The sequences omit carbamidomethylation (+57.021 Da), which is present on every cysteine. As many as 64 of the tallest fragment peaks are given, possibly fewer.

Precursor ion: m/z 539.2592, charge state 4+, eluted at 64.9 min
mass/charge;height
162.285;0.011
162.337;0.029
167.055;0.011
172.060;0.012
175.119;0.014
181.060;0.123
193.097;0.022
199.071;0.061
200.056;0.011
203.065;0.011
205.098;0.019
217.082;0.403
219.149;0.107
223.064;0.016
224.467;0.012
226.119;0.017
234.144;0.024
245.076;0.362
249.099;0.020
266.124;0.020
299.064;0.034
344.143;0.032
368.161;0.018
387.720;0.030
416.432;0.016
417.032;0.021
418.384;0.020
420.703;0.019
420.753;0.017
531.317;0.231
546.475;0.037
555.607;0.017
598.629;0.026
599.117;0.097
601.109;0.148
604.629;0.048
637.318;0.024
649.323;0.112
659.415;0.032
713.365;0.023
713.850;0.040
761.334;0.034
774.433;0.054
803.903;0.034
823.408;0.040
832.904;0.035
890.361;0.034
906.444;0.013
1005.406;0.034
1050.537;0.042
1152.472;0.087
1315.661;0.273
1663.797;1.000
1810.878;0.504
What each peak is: FG internal at 205.10 | a2 at 217.08 | y2 at 234.14 | b2 at 245.08 | QH internal at 266.12 | b3 at 344.14 | FGY internal at 368.16 | y7^2 at 387.72 | y5 at 531.32 | y16^3 at 637.32 | y11-H2O^2 at 649.32 | y6 at 659.42 | y12-H2O^2 at 713.37 | y12-NH3^2 at 713.85 | y7 at 774.43 | y13^2 at 803.90 | y14-H2O^2 at 823.41 | y9 at 1050.54 | y11 at 1315.66 | y14 at 1663.80 | y15 at 1810.88
Proposed peptide: DEVFGYQHQFEDKPSLSK (almost certain)
Chemical formula: C97H140N24O32 | Error: +0.5 ppm | Matched intensity: 73% | Bonds covered: 10 of 17

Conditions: The sample material stems from Carassius carassius. The sample: material: brain; extract: phosphopeptides (TiO2 enrichment). The sample was digested using trypsin. The instrument in this experiment was Q Exactive.